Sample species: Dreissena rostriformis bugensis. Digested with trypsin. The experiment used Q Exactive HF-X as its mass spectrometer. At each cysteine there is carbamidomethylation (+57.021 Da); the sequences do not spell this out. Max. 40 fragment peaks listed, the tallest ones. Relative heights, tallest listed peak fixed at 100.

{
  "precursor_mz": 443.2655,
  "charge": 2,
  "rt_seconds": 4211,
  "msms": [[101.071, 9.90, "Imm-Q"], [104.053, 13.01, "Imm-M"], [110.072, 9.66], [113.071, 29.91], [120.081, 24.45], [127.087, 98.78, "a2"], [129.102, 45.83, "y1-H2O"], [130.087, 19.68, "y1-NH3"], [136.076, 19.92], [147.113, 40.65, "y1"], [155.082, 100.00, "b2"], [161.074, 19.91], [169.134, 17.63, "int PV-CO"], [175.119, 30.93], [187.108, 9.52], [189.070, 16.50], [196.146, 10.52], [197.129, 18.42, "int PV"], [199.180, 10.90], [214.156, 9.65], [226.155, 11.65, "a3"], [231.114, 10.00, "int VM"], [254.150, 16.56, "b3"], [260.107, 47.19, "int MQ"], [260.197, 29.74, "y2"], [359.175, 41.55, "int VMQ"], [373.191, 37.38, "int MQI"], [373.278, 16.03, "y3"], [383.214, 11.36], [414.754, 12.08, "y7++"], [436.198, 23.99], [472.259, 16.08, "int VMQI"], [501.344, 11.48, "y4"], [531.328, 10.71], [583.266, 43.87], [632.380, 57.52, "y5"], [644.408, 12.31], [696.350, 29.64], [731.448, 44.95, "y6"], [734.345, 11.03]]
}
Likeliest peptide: GPVMQIIK
Est. probability: 99%
Mods: none; Elemental formula: C40H72N10O10S; Precursor error: +1.2 ppm; Bond coverage: 7 of 7; Source protein: aldehyde dehydrogenase (NAD(+)) (DPMN_103504, A0A9D4HA63); Position in protein: 422-429; Specificity: one end was not made by the enzyme; Order not fixed by the main ion series: none